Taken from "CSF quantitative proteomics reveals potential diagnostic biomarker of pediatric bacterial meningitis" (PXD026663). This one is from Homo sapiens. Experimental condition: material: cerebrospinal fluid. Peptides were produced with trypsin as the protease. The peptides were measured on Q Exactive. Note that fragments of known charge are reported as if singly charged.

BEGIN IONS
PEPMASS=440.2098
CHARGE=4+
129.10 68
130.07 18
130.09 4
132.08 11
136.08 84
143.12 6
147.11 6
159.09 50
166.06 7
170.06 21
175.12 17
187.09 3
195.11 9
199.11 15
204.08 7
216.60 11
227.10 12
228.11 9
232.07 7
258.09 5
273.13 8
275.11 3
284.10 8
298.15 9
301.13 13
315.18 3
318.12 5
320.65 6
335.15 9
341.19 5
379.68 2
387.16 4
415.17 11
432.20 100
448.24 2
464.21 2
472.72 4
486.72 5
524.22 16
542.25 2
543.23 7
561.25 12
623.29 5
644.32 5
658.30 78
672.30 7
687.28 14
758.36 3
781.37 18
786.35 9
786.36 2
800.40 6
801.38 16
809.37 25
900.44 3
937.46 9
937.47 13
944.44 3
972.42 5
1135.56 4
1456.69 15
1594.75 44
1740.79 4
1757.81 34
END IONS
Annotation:
ion	m/z
y1 +R	175.12
y2 +C(cam)	335.15
y3 +P	432.20
y3^2	216.60
y4 +E	561.25
y5 +P	658.30
y12	1594.75
b2 +YH	301.13
b5 +DRD	687.28
b6 +V	786.35
b7^2 +W	486.72
y2-NH3	318.12
y3-NH3	415.17
y4-H2O	543.23
y5-H2O^2	320.65
b8-NH3^2	542.25
a2	273.13
a6	758.36
prec	1757.81
internal PE-CO	199.11
internal PE	227.10
internal PC(cam)	258.09
internal WK	315.18
internal DRD	387.16
internal HDRD	524.22
imm. Y	136.08
imm. W	159.09
Ranking:
  YHDRDVWKPEPC(cam)R 99%
Modifications: carbamidomethylation on C12 | Chemical formula: C77H112N24O22S | Monoisotopic mass: 1756.8104 Da | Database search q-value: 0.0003 | Protein's organism: Homo sapiens | Order taken from the database: D3-D5